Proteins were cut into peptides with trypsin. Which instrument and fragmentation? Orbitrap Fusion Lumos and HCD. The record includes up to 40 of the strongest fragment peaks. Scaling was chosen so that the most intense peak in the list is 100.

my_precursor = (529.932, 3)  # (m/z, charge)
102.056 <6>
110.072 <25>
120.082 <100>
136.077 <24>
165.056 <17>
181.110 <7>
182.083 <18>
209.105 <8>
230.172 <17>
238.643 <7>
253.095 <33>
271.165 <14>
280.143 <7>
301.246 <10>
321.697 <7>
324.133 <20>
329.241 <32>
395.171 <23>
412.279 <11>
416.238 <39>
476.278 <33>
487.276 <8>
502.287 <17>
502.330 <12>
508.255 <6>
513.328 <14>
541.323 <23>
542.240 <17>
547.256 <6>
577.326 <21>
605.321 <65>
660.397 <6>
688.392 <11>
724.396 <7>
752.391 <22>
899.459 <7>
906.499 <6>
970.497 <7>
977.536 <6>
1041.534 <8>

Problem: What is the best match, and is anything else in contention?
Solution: {"[+229.1629]-VM[+15.9949]EFFAAHDIY": "near certain"}

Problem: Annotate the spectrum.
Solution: 182.08 [y1]; 547.26 [y4]; 329.24 [b1]; 476.28 [b2]; 605.32 [b3]; 752.39 [b4]; 899.46 [b5]; 970.50 [b6]; 1041.53 [b7]; 412.28 [b2-CH4SO]; 541.32 [b3-CH4SO]; 688.39 [b4-CH4SO]; 906.50 [b6-CH4SO]; 977.54 [b7-CH4SO]; 301.25 [a1]; 577.33 [a3]; 724.40 [a4]; 181.11 [internal-AH-CO]; 209.11 [internal-AH]; 253.10 [internal-HD]; 280.14 [internal-AAH]; 324.13 [internal-AHD]; 395.17 [internal-AAHD]; 102.06 [immonium E]; 110.07 [immonium H]; 120.08 [immonium F]; 136.08 [immonium Y]; 230.17 [whole tag]